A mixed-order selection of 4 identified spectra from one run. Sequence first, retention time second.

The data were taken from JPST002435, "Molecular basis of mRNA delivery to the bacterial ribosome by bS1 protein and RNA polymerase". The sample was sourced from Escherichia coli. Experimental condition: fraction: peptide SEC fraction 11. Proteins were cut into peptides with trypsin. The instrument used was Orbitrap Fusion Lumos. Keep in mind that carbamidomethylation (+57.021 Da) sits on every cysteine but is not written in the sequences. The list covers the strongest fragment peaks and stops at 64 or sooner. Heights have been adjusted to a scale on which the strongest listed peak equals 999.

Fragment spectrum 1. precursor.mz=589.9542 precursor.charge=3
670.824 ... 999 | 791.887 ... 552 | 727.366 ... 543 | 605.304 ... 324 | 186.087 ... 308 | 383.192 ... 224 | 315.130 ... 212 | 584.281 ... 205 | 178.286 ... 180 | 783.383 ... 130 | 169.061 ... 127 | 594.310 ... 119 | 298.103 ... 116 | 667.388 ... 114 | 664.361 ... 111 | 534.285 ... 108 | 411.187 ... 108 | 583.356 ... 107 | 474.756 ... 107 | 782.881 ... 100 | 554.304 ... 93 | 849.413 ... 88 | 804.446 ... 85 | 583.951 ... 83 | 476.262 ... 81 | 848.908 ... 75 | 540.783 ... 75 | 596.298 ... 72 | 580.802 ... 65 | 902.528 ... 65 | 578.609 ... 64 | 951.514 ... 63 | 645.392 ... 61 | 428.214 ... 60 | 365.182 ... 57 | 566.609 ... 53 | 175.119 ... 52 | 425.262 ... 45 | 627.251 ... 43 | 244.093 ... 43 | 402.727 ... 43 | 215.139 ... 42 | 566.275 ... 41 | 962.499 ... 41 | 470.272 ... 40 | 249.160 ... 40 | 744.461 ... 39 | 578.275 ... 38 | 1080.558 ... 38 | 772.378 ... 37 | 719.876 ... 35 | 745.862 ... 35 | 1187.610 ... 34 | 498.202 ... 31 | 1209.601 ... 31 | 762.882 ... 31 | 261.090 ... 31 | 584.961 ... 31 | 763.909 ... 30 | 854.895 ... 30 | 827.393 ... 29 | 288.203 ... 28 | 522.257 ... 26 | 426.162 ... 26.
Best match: ANELMEEFHIEHLR, high, 99%
Marked peaks: b2-NH3 = 169.061; y1 = 175.119; b2 = 186.087; internal-NE = 244.093; internal-ME = 261.090; y2 = 288.203; b3-NH3 = 298.103; b3 = 315.130; y6++ = 402.727; b4-NH3 = 411.187; y3 = 425.262; b4 = 428.214; y7++ = 476.262; y8++ = 540.783; y4 = 554.304; y13+++ = 566.275; y13+++ M+1 = 566.609; precursor-H2O+++ = 583.951; precursor-NH3+++ = 584.281; y9-H2O++ = 596.298; y9++ = 605.304; y5 = 667.388; y10++ = 670.824; y11++ = 727.366; y12-H2O++ = 782.881; y12-H2O++ M+1 = 783.383; y12++ = 791.887; y6 = 804.446; y13++ = 848.908; y13++ M+1 = 849.413; y7 = 951.514; y8 = 1080.558; y9 = 1209.601
Recorded at 61.8 min

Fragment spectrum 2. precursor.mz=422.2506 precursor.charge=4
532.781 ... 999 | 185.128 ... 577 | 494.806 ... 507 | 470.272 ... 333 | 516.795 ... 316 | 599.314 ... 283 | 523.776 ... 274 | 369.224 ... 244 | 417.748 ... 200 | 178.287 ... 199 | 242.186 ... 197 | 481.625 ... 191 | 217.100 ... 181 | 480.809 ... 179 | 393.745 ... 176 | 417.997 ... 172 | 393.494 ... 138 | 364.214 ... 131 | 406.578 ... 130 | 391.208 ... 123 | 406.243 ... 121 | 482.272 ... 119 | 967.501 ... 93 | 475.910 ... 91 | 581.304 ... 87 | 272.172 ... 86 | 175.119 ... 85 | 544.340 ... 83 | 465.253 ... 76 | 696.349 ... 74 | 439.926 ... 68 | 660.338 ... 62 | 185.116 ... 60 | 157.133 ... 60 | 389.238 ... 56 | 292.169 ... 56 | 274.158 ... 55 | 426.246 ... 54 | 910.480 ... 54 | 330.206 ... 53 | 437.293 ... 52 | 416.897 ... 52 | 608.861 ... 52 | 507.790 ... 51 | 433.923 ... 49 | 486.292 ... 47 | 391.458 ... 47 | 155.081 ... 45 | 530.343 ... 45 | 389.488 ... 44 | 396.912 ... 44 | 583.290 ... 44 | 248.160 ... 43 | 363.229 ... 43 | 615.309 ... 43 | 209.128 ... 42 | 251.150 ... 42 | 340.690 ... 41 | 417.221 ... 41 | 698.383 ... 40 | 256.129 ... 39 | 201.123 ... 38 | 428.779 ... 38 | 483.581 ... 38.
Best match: DKKRPLLHVETPPR, high, 99%
Marked peaks: y1 = 175.119; y3++ = 185.116; b5+++ = 209.128; y2 = 272.172; b8+++ = 330.206; y6-H2O++ = 340.690; b9+++ = 363.229; y3 = 369.224; y13++++ = 393.494; y13++++ M+1 = 393.745; b10+++ = 406.243; b10+++ M+1 = 406.578; precursor-H2O++++ = 417.748; precursor-NH3++++ = 417.997; b11+++ = 439.926; y4 = 470.272; y12+++ = 481.625; b8-NH3++ = 486.292; b8++ = 494.806; b9++ = 544.340; y5-H2O = 581.304; y5 = 599.314; b10++ = 608.861; y6 = 698.383
Recorded at 26.0 min

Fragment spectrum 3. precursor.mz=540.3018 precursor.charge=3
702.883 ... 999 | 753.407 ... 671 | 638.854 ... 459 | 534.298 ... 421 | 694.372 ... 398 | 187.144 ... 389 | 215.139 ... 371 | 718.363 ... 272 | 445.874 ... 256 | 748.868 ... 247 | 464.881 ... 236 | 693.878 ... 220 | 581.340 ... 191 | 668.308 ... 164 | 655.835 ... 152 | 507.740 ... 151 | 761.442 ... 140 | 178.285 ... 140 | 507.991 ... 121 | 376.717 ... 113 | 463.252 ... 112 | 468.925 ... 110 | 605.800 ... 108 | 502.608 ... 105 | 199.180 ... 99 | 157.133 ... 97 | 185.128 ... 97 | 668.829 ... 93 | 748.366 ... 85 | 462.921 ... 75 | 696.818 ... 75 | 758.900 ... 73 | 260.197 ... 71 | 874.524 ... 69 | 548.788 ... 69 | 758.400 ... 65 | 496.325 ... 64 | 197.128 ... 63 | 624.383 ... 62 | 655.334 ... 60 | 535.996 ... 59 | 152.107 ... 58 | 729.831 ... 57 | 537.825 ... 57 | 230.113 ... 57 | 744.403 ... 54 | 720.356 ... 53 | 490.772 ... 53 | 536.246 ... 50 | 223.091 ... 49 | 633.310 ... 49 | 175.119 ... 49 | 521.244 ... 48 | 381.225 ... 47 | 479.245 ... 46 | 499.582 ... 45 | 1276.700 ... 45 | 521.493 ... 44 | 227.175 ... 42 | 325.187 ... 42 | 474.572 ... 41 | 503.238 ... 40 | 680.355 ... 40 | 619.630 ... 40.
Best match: LTQDSSLLHQHVLK, high, 99%
Marked peaks: a2 = 187.144; b2-H2O = 197.128; internal-LL-CO = 199.180; b2 = 215.139; internal-LL = 227.175; internal-TQ = 230.113; y2 = 260.197; b3-H2O = 325.187; y6++ = 381.225; y12+++ = 468.925; y4 = 496.325; y13+++ = 502.608; precursor-H2O+++ = 534.298; y9++ = 537.825; y10++ = 581.340; y5 = 624.383; y11++ = 638.854; b12++ = 680.355; y12-H2O++ = 693.878; y12-NH3++ = 694.372; y12++ = 702.883; y13++ = 753.407; y6 = 761.442; y7 = 874.524; y11 = 1276.700
Recorded at 39.9 min

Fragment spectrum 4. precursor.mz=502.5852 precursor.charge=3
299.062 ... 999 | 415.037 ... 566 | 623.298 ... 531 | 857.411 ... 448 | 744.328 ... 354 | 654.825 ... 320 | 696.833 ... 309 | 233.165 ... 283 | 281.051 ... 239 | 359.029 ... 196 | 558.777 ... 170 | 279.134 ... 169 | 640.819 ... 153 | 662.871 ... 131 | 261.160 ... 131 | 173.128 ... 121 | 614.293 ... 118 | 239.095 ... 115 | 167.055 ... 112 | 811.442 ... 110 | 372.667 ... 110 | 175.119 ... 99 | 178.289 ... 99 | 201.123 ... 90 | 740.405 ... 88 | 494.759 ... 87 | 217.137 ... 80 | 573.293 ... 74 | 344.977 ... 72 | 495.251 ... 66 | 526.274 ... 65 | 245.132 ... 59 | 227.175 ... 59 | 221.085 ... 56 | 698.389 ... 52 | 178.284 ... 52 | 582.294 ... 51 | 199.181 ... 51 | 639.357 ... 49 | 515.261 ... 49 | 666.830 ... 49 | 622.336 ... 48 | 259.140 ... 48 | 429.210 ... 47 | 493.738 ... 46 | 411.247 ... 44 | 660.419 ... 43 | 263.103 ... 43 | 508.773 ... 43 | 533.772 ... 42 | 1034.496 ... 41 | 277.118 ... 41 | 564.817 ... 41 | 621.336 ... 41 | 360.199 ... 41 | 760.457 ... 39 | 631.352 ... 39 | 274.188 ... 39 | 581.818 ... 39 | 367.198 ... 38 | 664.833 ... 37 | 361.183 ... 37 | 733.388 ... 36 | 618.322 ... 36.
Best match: IFESAM(ox)ATLDHVR, high, 99%
Marked peaks: y1 = 175.119; a2 = 233.165; b2 = 261.160; y2 = 274.188; y3 = 411.247; y9++ = 515.261; y4 = 526.274; y10++ = 558.777; y11-H2O++ = 614.293; y5-NH3 = 622.336; y11++ = 623.298; y5 = 639.357; y12-CH4SO++ = 664.833; y12++ = 696.833; y6 = 740.405; y7 = 811.442
Recorded at 53.0 min